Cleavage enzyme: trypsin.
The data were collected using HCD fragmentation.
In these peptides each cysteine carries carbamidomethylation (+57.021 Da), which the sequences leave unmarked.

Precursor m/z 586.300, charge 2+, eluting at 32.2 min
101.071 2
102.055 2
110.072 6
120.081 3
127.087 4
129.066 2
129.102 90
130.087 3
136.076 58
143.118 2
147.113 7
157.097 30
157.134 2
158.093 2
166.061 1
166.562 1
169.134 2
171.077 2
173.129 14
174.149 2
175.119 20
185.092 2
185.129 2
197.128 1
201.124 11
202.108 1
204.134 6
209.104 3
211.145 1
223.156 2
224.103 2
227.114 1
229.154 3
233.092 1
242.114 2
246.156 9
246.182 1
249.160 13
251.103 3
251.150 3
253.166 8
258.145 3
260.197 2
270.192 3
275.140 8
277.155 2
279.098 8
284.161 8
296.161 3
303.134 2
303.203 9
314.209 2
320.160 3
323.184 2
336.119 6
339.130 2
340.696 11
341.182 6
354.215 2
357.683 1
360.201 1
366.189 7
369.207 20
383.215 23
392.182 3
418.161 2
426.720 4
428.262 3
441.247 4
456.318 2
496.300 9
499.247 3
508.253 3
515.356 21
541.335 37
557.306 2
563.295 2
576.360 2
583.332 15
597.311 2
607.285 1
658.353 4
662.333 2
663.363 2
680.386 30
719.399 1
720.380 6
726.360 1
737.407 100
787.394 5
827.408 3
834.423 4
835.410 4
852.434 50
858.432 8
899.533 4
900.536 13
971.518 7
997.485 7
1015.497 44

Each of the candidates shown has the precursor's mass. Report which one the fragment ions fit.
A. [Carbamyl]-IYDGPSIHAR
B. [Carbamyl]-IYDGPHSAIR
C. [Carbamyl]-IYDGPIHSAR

It's A: [Carbamyl]-IYDGPSIHAR. Tally of matched b and y ions: 17 for A, 14 for B and 15 for C.

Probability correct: 0.99
Ion assignments: imm H 110.072, a1 129.102, imm Y 136.076, b1 157.097, y1-NH3 158.093, SI-CO internal 173.129, y1 175.119, PS internal 185.092, SI internal 201.124, HA internal 209.104, IH-CO internal 223.156, GPS-H2O internal 224.103, GPS internal 242.114, y2 246.156, YD-CO internal 251.103, IH internal 251.150, YD internal 279.098, b2 320.160, YDG internal 336.119, y6 2+ 340.696, y7-H2O 2+ 360.201, y3-NH3 366.189, y7 2+ 369.207, y3 383.215, y8 2+ 426.720, y4 496.300, b9 2+ 499.247, y9 2+ 508.253, y5 583.332, y6-NH3 663.363, y6 680.386, y7-H2O 719.399, y7-NH3 720.380, y7 737.407, y8-H2O 834.423, y8-NH3 835.410, y8 852.434, b9 997.485, y9 1015.497